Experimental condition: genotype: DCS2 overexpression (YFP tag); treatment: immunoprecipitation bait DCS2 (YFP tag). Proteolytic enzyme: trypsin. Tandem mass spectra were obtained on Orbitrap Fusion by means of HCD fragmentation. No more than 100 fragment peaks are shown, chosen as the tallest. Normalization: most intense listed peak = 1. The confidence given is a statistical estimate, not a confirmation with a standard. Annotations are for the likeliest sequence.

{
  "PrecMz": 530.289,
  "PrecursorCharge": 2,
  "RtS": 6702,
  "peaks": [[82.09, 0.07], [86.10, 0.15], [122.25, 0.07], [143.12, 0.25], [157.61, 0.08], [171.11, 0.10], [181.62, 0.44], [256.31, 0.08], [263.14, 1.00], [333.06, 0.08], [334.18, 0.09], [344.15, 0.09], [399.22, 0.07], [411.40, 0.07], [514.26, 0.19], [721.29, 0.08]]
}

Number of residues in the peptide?
Peptide length = 10 residues.

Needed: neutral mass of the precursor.
The calculation (m/z − 1.00728) × 2 returns 1058.563 Da.

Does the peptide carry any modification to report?
None to report.

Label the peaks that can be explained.
y2: 263.14
y3: 334.18
b2: 171.11
b4: 399.22
b5: 514.26
a2: 143.12
imm L/I: 86.10

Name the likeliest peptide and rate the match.
AVIDDVLAPF - very strong, 99%

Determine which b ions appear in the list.
b2, b4 and b5.